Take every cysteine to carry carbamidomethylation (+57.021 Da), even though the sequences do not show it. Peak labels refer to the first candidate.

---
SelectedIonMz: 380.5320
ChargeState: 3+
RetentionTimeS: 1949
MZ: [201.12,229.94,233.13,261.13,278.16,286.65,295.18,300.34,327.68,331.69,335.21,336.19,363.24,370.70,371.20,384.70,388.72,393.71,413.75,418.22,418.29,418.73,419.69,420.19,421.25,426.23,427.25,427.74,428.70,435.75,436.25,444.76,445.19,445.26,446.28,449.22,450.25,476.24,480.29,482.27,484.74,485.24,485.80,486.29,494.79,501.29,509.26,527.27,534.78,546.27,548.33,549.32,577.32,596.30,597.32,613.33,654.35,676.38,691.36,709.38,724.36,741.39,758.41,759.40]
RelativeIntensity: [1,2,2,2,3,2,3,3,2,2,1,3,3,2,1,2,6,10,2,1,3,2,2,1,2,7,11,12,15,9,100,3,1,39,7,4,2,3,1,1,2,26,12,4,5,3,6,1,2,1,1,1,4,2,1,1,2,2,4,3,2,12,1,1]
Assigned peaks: 436.25 = y7-H3PO4^2, 485.24 = y7^2, 428.70 = y6^2, 426.23 = y3, 509.26 = y4-H2O, 476.24 = y7-H2O^2, 295.18 = y2, 278.16 = y2-NH3, 336.19 = y5-H2O^2, 534.78 = y8^2, 596.30 = b5-NH3, 419.69 = y6-H2O^2, 613.33 = b5, 420.19 = y6-NH3^2, 758.41 = y6-H3PO4, 527.27 = y4
Candidate: AVIS(+79.97)R(+6.02)TMNR(+6.02)
Est. probability: 65%
Competing matches: AVISR(+6.02)T(+79.97)MNR(+6.02) (35%)
These differ only in where the modification sits.
Protein match: SAM and SH3 domain-containing protein 3 (SASH3, O75995); Location: 78-86

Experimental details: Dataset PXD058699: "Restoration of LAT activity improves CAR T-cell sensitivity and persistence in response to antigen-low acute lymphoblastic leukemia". The sample originates from Homo sapiens. Recorded for this sample: strain: Jurkat (CD22BBz CAR clone) co-incubated with NALM6; material: cells; time: 15 min co-incubation; extract: phosphopeptides (TiO2 and Fe-NTA enrichment); fraction: high pH fraction 11. The protease used was trypsin. Mass spectrometer Q Exactive HF-X, fragmentation HCD.